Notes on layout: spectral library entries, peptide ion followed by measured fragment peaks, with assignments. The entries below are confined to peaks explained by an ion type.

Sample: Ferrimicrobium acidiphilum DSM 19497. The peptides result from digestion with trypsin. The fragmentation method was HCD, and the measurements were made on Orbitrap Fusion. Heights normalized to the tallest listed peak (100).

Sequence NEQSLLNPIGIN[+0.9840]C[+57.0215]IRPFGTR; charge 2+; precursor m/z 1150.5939
175.1185 = 6 [y1]
244.0940 = 3 [b2]
372.1516 = 2 [b3]
441.1718 = 5 [b4-H2O]
459.1850 = 8 [b4]
496.2789 = 7 [int(PIGIN[+0.9840])]
554.2580 = 11 [b5-H2O]
560.2919 = 2 [y5-NH3]
572.2714 = 8 [b5]
577.3109 = 17 [y5]
667.3381 = 4 [b6-H2O]
668.3321 = 7 [b6-NH3]
685.3542 = 11 [b6]
742.8938 = 3 [y13-NH3 2+]
751.4033 = 10 [y13 2+]
782.3729 = 11 [b7-NH3]
799.3993 = 14 [b7]
808.4282 = 5 [y14 2+]
864.9598 = 4 [y15 2+]
879.4260 = 3 [b8-NH3]
896.4627 = 2 [b8]
965.0215 = 4 [y17 2+]
988.5176 = 3 [y8-H2O]
989.5099 = 10 [y8-NH3]
991.5305 = 2 [b9-H2O]
992.4988 = 3 [b9-NH3]
1006.5262 = 100 [y8]
1020.5339 = 5 [y18-NH3 2+]
1029.0536 = 15 [y18 2+]
1029.5571 = 22 [y18 2+ isotope]
1066.5522 = 3 [b10]
1103.5481 = 7 [y9-H2O]
1104.5347 = 13 [y9-NH3]
1121.5543 = 26 [y9]
1141.5951 = 14 [precursor-H2O 2+]
1142.0870 = 56 [precursor-NH3 2+]
1142.5862 = 90 [precursor-NH3 2+ isotope]
1179.6365 = 4 [b11]
1180.6340 = 5 [b11 isotope]
1274.6273 = 10 [y11-NH3]
1291.6511 = 4 [y11]
1294.6577 = 17 [b12]
1483.7836 = 4 [y13-H2O]
1484.7738 = 21 [y13-NH3]
1501.7955 = 6 [y13]
1598.8081 = 9 [y14-NH3]
1711.8849 = 4 [y15-NH3]
1723.8707 = 9 [b15]
1724.8677 = 10 [b15 isotope]
Estimated confidence: 0.99

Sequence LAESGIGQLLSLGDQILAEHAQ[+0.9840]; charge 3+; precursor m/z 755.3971
157.1335 = 8 [a2]
173.1283 = 5 [int(LS-CO)]
185.1285 = 15 [b2]
186.0873 = 4 [int(GQ)]
201.1234 = 4 [int(LS)]
209.1039 = 3 [int(HA)]
219.0984 = 4 [y2]
244.0931 = 5 [int(DQ)]
258.1454 = 4 [int(SGI)]
267.1096 = 6 [int(EH)]
299.1726 = 5 [int(IGQ)]
301.1149 = 7 [int(GDQ)]
314.1717 = 8 [b3]
338.1463 = 9 [y3-H2O]
356.1570 = 31 [y3]
373.1711 = 4 [int(SLGD)]
401.2034 = 4 [b4]
409.1848 = 5 [int(AEHA)]
414.1975 = 7 [int(LGDQ)]
430.2283 = 3 [a5]
447.2303 = 3 [y8-NH3 2+]
451.2327 = 3 [int(LAEH)]
455.7403 = 3 [y8 2+]
458.2252 = 10 [b5]
467.1891 = 5 [y4-H2O]
485.2014 = 19 [y4]
543.3151 = 9 [a6]
553.3002 = 5 [b6-H2O]
556.2379 = 58 [y5]
571.3109 = 20 [b6]
598.3066 = 4 [y11 2+]
610.3232 = 3 [b7-H2O]
628.3340 = 3 [b7]
641.8216 = 5 [y12 2+]
669.3233 = 100 [y6]
738.3881 = 10 [b8-H2O]
782.4093 = 35 [y7]
841.4854 = 7 [a9]
851.4707 = 12 [b9-H2O]
869.4775 = 46 [b9]
893.4467 = 9 [y8-NH3]
910.4661 = 11 [y8]
964.5461 = 7 [b10-H2O]
982.5614 = 22 [b10]
1025.5017 = 22 [y9]
1051.5826 = 26 [b11-H2O]
1064.5109 = 6 [y10-H2O]
1069.5901 = 16 [b11]
1082.5143 = 85 [y10]
1164.6631 = 7 [b12-H2O]
1182.6862 = 5 [b12]
1195.5999 = 18 [y11]
1239.7094 = 4 [b13]
1264.6219 = 6 [y12-H2O]
1265.6293 = 7 [y12-H2O isotope]
1282.6340 = 41 [y12]
1354.7339 = 6 [b14]
1395.7152 = 8 [y13]
1465.7560 = 5 [b15-NH3]
1482.7841 = 12 [b15]
1483.7885 = 12 [b15 isotope]
Estimated confidence: 0.95

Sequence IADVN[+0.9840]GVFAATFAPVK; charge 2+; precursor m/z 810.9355
147.1127 = 2 [y1]
157.1335 = 7 [a2]
185.1286 = 10 [b2]
187.1078 = 6 [int(DV-CO)]
215.1029 = 3 [int(DV)]
246.1818 = 1 [y2]
272.1245 = 3 [int(VN[+0.9840]G)]
286.1407 = 2 [int(ADV)]
300.1561 = 38 [b3]
330.1301 = 4 [int(DVN[+0.9840])]
343.2348 = 21 [y3]
371.2300 = 15 [a4]
387.1524 = 4 [int(DVN[+0.9840]G)]
399.2245 = 6 [b4]
401.1678 = 5 [int(ADVN[+0.9840])]
414.2722 = 10 [y4]
419.1944 = 1 [int(N[+0.9840]GVF)]
496.2430 = 1 [b5-H2O]
514.2526 = 9 [b5]
543.2767 = 2 [a6]
553.2653 = 4 [b6-H2O]
561.3408 = 6 [y5]
571.2757 = 8 [b6]
642.3471 = 6 [a7]
652.3352 = 2 [b7-H2O]
662.3898 = 13 [y6]
670.3432 = 9 [b7]
733.4268 = 20 [y7]
801.9324 = 3 [precursor-H2O 2+]
804.4634 = 30 [y8]
817.4136 = 3 [b8]
888.4468 = 2 [b9]
933.5179 = 1 [y9-H2O]
951.5323 = 100 [y9]
959.4775 = 1 [b10]
1042.5255 = 1 [b11-H2O]
1050.6005 = 14 [y10]
1107.6212 = 42 [y11]
1189.5869 = 1 [b12-H2O]
1204.6425 = 2 [y12-H2O]
1222.6483 = 78 [y12]
1321.7167 = 14 [y13]
1418.7328 = 2 [y14-H2O]
1436.7424 = 25 [y14]
1507.7810 = 7 [y15]
Estimated confidence: 0.99

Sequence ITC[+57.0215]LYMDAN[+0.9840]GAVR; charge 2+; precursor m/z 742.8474
133.0427 = 10 [immonium C(cam)]
136.0754 = 2 [immonium Y]
175.1185 = 4 [y1]
187.1439 = 6 [a2]
197.1291 = 2 [b2-H2O]
215.1388 = 7 [b2]
246.1271 = 15 [int(C[+57.0215]L-CO)]
262.0856 = 7 [int(TC[+57.0215])]
274.1221 = 11 [int(C[+57.0215]L)]
277.1555 = 2 [int(LY)]
357.1593 = 27 [b3-H2O]
375.1696 = 22 [b3]
402.2467 = 30 [y4]
437.1862 = 9 [int(C[+57.0215]LY)]
460.2602 = 3 [a4]
488.2536 = 5 [b4]
500.2459 = 2 [y5-NH3]
517.2739 = 14 [y5]
538.2348 = 6 [int(TC[+57.0215]LY)]
588.3112 = 30 [y6]
623.3256 = 2 [a5]
626.7754 = 2 [y11-H2O 2+]
635.7772 = 2 [y11 2+]
651.3186 = 1 [b5]
677.2966 = 1 [y12-H2O 2+]
685.3216 = 1 [y7-H2O]
686.3093 = 2 [y12 2+]
703.3386 = 33 [y7]
834.3791 = 63 [y8]
979.4344 = 2 [y9-H2O]
997.4424 = 100 [y9]
1110.5264 = 35 [y10]
1253.5391 = 1 [y11-NH3]
1270.5570 = 25 [y11]
1371.6053 = 7 [y12]
Estimated confidence: 0.99

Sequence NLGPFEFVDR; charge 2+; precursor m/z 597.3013
127.0865 = 2 [int(GP-CO)]
155.0812 = 4 [int(GP)]
175.1183 = 5 [y1]
200.1385 = 41 [a2]
211.1066 = 2 [b2-NH3]
228.1337 = 23 [b2]
268.1292 = 3 [b3-NH3]
285.1557 = 5 [b3]
389.2127 = 4 [y3]
455.2266 = 19 [y7 2+]
474.7315 = 3 [y8-H2O 2+]
483.7363 = 13 [y8 2+]
536.2814 = 12 [y4]
588.2913 = 5 [precursor-H2O 2+]
665.3273 = 12 [y5]
812.3939 = 12 [y6]
909.4444 = 40 [y7]
966.4683 = 100 [y8]
Estimated confidence: 0.99